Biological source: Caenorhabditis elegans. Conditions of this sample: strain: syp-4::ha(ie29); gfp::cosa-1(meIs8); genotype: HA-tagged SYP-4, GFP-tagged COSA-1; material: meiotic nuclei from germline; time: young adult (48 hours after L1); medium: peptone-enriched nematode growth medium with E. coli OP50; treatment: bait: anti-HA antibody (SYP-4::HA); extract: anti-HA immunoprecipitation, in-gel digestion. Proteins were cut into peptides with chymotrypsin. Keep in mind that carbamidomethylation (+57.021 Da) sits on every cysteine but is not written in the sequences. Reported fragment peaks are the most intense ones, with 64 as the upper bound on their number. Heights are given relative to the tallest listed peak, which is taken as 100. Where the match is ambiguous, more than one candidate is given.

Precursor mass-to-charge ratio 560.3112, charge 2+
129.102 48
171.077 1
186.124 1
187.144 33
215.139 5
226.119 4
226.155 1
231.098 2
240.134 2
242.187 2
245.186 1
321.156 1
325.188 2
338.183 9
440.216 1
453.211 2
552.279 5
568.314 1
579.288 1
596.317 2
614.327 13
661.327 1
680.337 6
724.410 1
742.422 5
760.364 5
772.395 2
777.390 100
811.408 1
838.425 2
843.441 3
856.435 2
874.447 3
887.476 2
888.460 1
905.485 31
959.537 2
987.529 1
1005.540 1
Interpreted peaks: 338.183: y2, 453.211: y3, 552.279: y4, 680.337: y5, 777.390: y6, 905.485: y7, 215.139: b2, 321.156: y2-17, 760.364: y6-17, 887.476: y7-18, 888.460: y7-17, 187.144: a2, 226.119: int(PQ), 226.155: int(KP), 242.187: int(IK), 325.188: int(PQV), 440.216: int(PQVD), 596.317: int(PQVDR)
Putative IDs:
#1 TIKPQVDRY | confident
Modifications: none
Monoisotopic mass: 1118.6084 Da
Precursor mass error: -0.5 ppm
Intensity explained: 68%
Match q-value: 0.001
Protein: Adenosylhomocysteinase (ahcy-1, P27604)
Protein positions: 322-330
Measured neutral mass: 1118.608 Da
Peptide ends: one end was not made by the enzyme